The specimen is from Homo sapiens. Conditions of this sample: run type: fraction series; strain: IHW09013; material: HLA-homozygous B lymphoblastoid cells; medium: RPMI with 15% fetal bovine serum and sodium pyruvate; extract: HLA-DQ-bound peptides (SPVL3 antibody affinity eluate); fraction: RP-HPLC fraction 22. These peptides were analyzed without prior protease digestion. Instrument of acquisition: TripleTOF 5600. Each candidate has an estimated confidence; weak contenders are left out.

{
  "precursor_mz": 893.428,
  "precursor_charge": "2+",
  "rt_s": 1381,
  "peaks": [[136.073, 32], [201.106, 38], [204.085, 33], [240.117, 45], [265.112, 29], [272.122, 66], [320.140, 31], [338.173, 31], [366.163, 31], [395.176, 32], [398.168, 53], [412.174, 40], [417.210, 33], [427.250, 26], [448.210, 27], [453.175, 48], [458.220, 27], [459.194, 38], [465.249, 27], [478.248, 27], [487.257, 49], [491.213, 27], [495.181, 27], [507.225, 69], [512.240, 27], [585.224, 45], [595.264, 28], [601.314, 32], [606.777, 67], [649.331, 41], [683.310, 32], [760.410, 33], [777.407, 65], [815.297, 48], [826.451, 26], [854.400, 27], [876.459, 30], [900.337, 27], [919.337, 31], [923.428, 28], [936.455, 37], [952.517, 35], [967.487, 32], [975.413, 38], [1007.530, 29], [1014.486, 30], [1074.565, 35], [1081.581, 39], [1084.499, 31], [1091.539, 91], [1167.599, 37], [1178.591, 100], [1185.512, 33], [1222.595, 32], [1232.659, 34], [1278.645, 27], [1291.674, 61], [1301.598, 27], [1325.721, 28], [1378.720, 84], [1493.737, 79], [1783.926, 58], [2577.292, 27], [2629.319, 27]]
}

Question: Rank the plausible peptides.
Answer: YEDSLSSQVRTQMEL
How sure: 99%
Other candidates: -

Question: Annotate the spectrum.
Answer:
* 1178.591 = y10
* 1091.539 = y9
* 1378.720 = y12
* 1493.737 = y13
* 777.407 = y6
* 1291.674 = y11
* 1074.565 = y9-17
* 136.073 = Imm-Y
* 876.459 = y7
* 265.112 = a2
* 495.181 = b4

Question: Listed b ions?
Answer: b4.

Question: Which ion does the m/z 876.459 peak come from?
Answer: The ion y7 gives the peak at m/z 876.459; it corresponds to the last 7 residues (VRTQMEL), charge 1+.

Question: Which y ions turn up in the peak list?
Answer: y6, y7, y9, y10, y11, y12 and y13.